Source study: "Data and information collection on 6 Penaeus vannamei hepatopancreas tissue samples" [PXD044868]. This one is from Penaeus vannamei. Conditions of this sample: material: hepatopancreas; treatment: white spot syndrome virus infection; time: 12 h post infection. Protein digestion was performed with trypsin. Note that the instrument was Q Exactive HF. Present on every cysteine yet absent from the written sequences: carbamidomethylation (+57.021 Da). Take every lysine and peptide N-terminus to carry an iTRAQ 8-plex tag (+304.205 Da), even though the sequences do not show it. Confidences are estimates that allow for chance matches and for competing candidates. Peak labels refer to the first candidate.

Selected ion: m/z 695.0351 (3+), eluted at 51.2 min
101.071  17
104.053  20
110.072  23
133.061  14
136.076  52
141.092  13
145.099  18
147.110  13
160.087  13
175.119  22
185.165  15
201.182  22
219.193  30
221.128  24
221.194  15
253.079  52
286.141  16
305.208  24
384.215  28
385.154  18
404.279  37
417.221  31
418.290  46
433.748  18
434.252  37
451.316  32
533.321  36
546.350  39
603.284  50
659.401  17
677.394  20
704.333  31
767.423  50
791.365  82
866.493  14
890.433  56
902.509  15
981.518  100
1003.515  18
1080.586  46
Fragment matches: y1 = 175.119; y4 = 417.221; y6 = 603.284; y7 = 704.333; y8 = 791.365; y9 = 890.433; y10 = 1003.515; b1 = 434.252; b2 = 533.321; b4 = 767.423; b5 = 866.493; b6 = 981.518; b7 = 1080.586; AVD internal = 286.141; immonium Q = 101.071; immonium Y = 136.076
Best match: EVYAVDVIVSTGEGQGR
How sure: 99%
Close rivals: none found
Modified residues: only the fixed ones; Formula: C83[13C]7H147N24[15N]O31; Calculated monoisotopic mass: 2082.0900 Da; Bond coverage: 12 of 16; Observed mass: 2082.083 Da; Stretches of unproven order: Y3-A4, G12-E13, G14-G16